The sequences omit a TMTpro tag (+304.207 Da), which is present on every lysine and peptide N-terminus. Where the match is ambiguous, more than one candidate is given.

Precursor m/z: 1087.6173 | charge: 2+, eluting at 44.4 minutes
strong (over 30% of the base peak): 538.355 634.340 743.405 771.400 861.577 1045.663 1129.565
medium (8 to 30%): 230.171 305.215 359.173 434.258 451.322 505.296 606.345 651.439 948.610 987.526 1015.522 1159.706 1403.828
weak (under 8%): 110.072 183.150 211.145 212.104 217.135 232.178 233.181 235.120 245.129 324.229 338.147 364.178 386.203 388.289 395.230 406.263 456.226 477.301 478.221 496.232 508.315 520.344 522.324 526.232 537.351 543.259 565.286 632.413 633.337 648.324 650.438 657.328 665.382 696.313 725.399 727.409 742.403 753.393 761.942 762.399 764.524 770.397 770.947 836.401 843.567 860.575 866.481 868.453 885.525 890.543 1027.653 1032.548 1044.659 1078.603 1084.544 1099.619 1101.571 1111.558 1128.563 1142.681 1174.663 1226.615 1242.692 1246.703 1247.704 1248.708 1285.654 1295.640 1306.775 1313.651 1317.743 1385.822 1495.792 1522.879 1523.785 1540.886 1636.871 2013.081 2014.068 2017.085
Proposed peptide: EAEHPFNPSPLLSK
Confidence: 99%
Formula: C87[13C]14H158N20[15N]4O28; Precursor mass error: +7.9 ppm; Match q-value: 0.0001; Protein match: Cytochrome P450 2D26 (Cyp2d26, Q8CIM7); Residues: 170-183; Taxon: Mus musculus; Precursor neutral mass: 2173.220 Da; Stretches of unproven order: none
Assigned peaks:
110.072 imm. H
183.150 int. PL-28
211.145 int. PL
212.104 int. NP
217.135 int. PF-28
235.120 int. HP
245.129 int. PF
305.215 cleaved tag
324.229 int. PLL
338.147 int. AEH
359.173 int. PFN
395.230 int. PSPL
406.263 a1
434.258 b1
451.322 y1
456.226 int. PFNP
477.301 a2
496.232 int. HPFN
505.296 b2
508.315 int. PSPLL
520.344 y2-18
538.355 y2
543.259 int. PFNPS
565.286 b7^2
606.345 a3
634.340 b3
648.324 b9-18^2
651.439 y3
657.328 b9^2
743.405 a4
753.393 b4-18
761.942 y11-18^2
762.399 b11^2
764.524 y4
770.947 y11^2
771.400 b4
843.567 y5-18
861.577 y5
868.453 b5
948.610 y6
987.526 a6
1015.522 b6
1027.653 y7-18
1045.663 y7
1078.603 prec-18^2
1101.571 a7
1111.558 b7-18
1129.565 b7
1142.681 y8-17
1159.706 y8
1226.615 b8
1285.654 a9
1295.640 b9-18
1306.775 y9
1313.651 b9
1385.822 y10-18
1403.828 y10
1495.792 a11
1522.879 y11-18
1523.785 b11
1540.886 y11
1636.871 b12

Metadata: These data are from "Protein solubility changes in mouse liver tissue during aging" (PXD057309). The biological source of the sample is Mus musculus. Sample details: run type: fraction series; material: liver; fraction: 48. Cleavage enzyme: trypsin. The mass spectrometer used was Orbitrap Exploris 480, with HCD as the fragmentation method.